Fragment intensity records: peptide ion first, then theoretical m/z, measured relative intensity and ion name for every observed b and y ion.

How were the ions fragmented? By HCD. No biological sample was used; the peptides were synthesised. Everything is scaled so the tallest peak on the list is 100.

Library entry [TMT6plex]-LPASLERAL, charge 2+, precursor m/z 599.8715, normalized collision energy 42
132.1019(5) [y1]
203.1390(5) [y2]
343.2543(69) [b1]
359.2401(21) [y3]
428.7480(1) [y8(2+)]
440.3070(2) [b2]
488.2827(4) [y4]
498.8056(13) [b7(2+)]
511.3441(11) [b3]
534.3242(2) [b8(2+)]
598.3762(33) [b4]
601.3668(2) [y5]
688.3988(10) [y6]
711.4603(14) [b5]
759.4359(8) [y7]
840.5028(13) [b6]
856.4887(100) [y8]

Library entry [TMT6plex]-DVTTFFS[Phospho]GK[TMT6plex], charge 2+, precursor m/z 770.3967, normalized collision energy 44
345.1971(100) [b1]
376.2757(17) [y1]
433.2972(17) [y2]
444.2656(29) [b2]
545.3132(24) [b3]
646.3609(21) [b4]
793.4293(8) [b5]
940.4977(3) [b6]

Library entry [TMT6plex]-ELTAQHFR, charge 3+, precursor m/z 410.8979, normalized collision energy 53
175.1190(32) [y1]
230.1268(2) [y3(2+)]
322.1874(18) [y2]
359.2128(100) [b1]
459.2463(4) [y3]
472.2969(21) [b2]
573.3445(5) [b3]

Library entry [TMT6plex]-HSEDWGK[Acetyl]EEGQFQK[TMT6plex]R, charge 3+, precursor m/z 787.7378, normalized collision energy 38
175.1190(48) [y1]
184.1182(2) [b1(2+)]
266.6920(3) [y2(2+)]
330.7213(5) [y3(2+)]
349.6690(3) [b4(2+)]
367.2291(56) [b1]
404.2556(8) [y4(2+)]
454.2611(19) [b2]
468.2849(5) [y5(2+)]
471.2194(5) [b6(2+)]
496.7956(58) [y6(2+)]
532.3768(7) [y2]
556.2722(10) [b7(2+)]
561.3169(34) [y7(2+)]
583.3038(19) [b3]
620.7935(7) [b8(2+)]
625.8382(7) [y8(2+)]
660.4354(7) [y3]
685.3147(4) [b9(2+)]
698.3307(100) [b4]
710.8909(9) [y9(2+)]
739.4017(16) [y10(2+)]
807.5038(12) [y4]
832.4413(80) [y11(2+)]
884.4100(14) [b5]
889.9548(13) [y12(2+)]
935.5624(4) [y5]
941.4315(19) [b6]
954.4761(8) [y13(2+)]
992.5839(21) [y6]
997.9921(35) [y14(2+)]
1094.0472(21) [b14(2+)]
1111.5370(12) [b7]
1121.6265(13) [y7]
1240.5796(11) [b8]
1250.6691(11) [y8]
1369.6222(6) [b9]
1420.7745(5) [y9]
1477.7960(10) [y10]
1778.9023(2) [y12]

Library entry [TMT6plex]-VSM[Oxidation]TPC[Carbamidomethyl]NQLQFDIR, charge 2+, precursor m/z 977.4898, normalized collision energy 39
175.1190(23) [y1]
288.2030(100) [y2]
329.2386(23) [b1]
403.2299(3) [y3]
416.2707(17) [b2]
550.2984(3) [y4]
563.3060(3) [b3]
664.3537(4) [b4]
678.3569(2) [y5]
791.4410(2) [y6]
919.4996(1) [y7]
1033.5425(1) [y8]
1290.6260(10) [y10]

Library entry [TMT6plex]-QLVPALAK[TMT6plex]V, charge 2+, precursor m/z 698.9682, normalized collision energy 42
330.2363(28) [y4(2+)]
358.2288(97) [b1]
471.3128(100) [b2]
475.3441(18) [y2]
546.3813(18) [y3]
570.3813(55) [b3]
640.4288(2) [b8(2+)]
659.4653(11) [y4]
667.4340(1) [b4]
730.5024(6) [y5]
738.4711(7) [b5]
827.5552(61) [y6]
851.5552(4) [b6]
922.5923(2) [b7]
926.6236(6) [y7]
1039.7076(3) [y8]

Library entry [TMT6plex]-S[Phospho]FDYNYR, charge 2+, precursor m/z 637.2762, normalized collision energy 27
175.1190(30) [y1]
338.1823(12) [y2]
397.1686(24) [b1]
452.2252(9) [y3]
615.2885(100) [y4]
659.2639(58) [b3]
730.3155(5) [y5]
822.3273(7) [b4]
877.3839(17) [y6]
936.3702(10) [b5]
1099.4335(4) [b6]

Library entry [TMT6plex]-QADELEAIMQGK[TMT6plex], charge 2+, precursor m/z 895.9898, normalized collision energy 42
358.2288(72) [b1]
376.2757(53) [y1]
429.2659(23) [b2]
433.2972(62) [y2]
544.2928(100) [b3]
561.3558(33) [y3]
673.3354(66) [b4]
692.3962(42) [y4]
786.4195(28) [b5]
805.4803(12) [y5]
876.5175(15) [y6]
915.4621(56) [b6]
986.4992(48) [b7]
1005.5601(8) [y7]
1099.5833(12) [b8]
1118.6440(4) [y8]
1230.6238(6) [b9]